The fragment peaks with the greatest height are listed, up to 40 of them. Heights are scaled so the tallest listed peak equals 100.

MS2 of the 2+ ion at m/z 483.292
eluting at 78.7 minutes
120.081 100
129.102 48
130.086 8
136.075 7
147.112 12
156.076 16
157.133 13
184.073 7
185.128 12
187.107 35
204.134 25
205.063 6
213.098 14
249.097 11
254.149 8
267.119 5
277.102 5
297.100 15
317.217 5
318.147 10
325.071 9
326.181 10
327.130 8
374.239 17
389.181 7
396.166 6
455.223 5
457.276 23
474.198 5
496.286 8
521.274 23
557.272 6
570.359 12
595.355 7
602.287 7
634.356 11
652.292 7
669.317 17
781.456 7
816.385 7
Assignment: IASVVGILGH
ID confidence: very strong, 99%
Lower-ranked matches: none close
Elemental formula: C44H76N12O12; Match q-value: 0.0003; From protein: Integrator complex subunit 5 (INTS5, Q6P9B9); Position in protein: 291-300; Order not shown by the fragments: I1-A2, S3-V4, G6-I7
Explained peaks: y1 156.076, a2 157.133, b2 185.128, y2 213.098, b3-H2O 254.149, y3 326.181, y5 496.286, y6 595.355, y8 781.456

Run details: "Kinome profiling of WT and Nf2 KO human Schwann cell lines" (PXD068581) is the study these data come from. Origin (species): Homo sapiens. Cell lysates (1 mg protein) enriched on multiplexed kinase inhibitor beads (MIB), eluted, reduced, alkylated, trypsin digested, desalted; nanoLC C18 120-min gradient, Orbitrap data-dependent HCD MS/MS. Conditions of this sample: strain: hTERT ipn02.3 2lambda Schwann cell line; material: cultured Schwann cells; genotype: NF2 knockout; clone: NF2 knockout clone 3; medium: DMEM with 10% fetal bovine serum; extract: multiplexed kinase inhibitor bead (MIB) enrichment. Digestion protease: trypsin. How were the spectra acquired? On Q Exactive HF, using HCD.